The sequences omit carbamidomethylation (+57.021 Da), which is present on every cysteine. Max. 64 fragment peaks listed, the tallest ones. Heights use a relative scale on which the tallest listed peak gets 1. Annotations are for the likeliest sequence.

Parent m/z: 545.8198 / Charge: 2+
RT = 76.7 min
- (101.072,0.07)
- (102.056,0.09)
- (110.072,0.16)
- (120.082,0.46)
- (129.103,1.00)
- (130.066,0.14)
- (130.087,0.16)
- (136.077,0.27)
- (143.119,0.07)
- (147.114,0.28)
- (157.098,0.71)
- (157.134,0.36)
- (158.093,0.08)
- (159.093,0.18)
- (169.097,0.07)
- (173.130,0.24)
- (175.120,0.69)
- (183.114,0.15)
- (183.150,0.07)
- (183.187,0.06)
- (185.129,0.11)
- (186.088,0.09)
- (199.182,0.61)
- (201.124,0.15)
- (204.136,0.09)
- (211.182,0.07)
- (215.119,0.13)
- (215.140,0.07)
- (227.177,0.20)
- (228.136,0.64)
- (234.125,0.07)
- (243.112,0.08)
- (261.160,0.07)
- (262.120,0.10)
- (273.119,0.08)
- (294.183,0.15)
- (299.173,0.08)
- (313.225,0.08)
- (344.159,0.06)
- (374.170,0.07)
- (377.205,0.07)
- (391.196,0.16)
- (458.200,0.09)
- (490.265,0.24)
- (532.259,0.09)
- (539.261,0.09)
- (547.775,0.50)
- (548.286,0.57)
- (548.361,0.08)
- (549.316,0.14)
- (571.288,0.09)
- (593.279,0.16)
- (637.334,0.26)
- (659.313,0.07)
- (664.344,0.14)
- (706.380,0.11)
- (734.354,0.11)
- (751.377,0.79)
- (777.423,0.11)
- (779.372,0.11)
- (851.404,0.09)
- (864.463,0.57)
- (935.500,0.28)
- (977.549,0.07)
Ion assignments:
- F immonium, 120.082
- y1-H2O, 129.103
- y1-NH3, 130.087
- y1, 147.114
- a2, 199.182
- b2, 227.177
- SAN internal, 273.119
- y2, 294.183
- ANI internal, 299.173
- SANA internal, 344.159
- y7, 777.423
- y8, 864.463
- y9, 977.549
Possible sequences:
  ILSANANIFK (99%)
Mods: none; Molecular formula: C50H83N13O14; Monoisotopic mass: 1089.6182 Da; Mass error: +6.2 ppm; Share of listed intensity explained: 29%; Backbone bonds with an ion: 5 of 9; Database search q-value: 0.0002; From protein: Small ribosomal subunit protein mS29 (CAALFM_C602370CA, A0A1D8PPW1); Neutral mass: 1089.625 Da; Residues the ladder does not order: A4-I8
Probable co-eluting peptide: GVAINFVTDR/2 at m/z 546.30, with b2 157.098, y1 175.120, b3 228.136, y3 391.196, y4 490.265, y5 637.334, y6 751.377, y8 935.500

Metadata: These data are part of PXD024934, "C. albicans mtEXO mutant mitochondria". The biological material was derived from Candida albicans. Recorded for this sample: material: isolated mitochondria; extract: FASP trypsin digest. Peptides were generated by digestion with trypsin. Note that the data were acquired on LTQ Orbitrap Elite with HCD fragmentation.